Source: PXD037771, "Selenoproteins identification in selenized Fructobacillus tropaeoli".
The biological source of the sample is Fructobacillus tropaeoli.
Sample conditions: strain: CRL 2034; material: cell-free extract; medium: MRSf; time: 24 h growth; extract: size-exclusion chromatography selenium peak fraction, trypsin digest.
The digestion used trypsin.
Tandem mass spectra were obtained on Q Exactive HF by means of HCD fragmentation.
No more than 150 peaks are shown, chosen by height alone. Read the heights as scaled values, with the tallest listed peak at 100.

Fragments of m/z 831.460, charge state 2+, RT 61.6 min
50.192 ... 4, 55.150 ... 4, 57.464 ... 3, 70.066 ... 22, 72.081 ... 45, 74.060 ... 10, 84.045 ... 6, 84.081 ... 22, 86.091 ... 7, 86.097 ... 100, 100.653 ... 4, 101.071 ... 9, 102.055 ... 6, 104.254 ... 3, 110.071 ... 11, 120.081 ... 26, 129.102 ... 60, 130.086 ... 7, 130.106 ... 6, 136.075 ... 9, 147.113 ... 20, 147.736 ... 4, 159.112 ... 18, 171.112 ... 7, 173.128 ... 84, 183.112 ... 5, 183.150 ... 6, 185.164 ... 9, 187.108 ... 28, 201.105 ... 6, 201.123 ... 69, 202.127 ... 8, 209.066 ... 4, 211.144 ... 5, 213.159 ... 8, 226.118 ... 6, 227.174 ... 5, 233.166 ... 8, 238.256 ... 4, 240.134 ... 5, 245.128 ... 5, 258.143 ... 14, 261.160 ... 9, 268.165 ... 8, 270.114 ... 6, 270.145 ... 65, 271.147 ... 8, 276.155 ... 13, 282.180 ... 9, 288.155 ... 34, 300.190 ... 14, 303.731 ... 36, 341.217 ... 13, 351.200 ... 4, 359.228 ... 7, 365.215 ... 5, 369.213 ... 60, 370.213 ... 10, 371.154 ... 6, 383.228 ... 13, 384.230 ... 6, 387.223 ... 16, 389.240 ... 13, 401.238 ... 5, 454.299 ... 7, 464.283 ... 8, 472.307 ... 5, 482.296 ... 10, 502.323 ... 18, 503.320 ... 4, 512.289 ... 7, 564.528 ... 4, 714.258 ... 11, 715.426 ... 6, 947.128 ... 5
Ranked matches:
1. TVSVLFGDGAGGVLLEK (confidence 99%)
Mods: none
Calculated monoisotopic mass: 1660.9036 Da
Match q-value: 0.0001
Precursor neutral mass: 1660.905 Da
Order not shown by the fragments: T1-V2, L5-V13
Ion assignments: 72.081 is V immonium, 74.060 is a1, 84.045 is E-H2O immonium, 84.081 is K-NH3 immonium, 86.097 is L/I immonium, 102.055 is E immonium, 120.081 is F immonium, 129.102 is y1-H2O, 130.086 is y1-NH3, 130.106 is y1-H2O 13C, 147.113 is y1, 159.112 is int. VS-CO, 173.128 is a2, 183.112 is b2-H2O, 185.164 is int. VL-CO, 187.108 is int. VS, 201.123 is b2, 202.127 is b2 13C, 213.159 is int. VL, 227.174 is int. LL, 233.166 is int. LF-CO, 258.143 is y2-H2O, 261.160 is int. LF, 270.145 is b3-H2O, 271.147 is b3-H2O 13C, 276.155 is y2, 282.180 is int. SVL-H2O, 288.155 is b3, 300.190 is int. SVL, 359.228 is a4, 369.213 is b4-H2O, 370.213 is b4-H2O 13C, 387.223 is b4, 389.240 is y3, 482.296 is b5-H2O, 502.323 is y4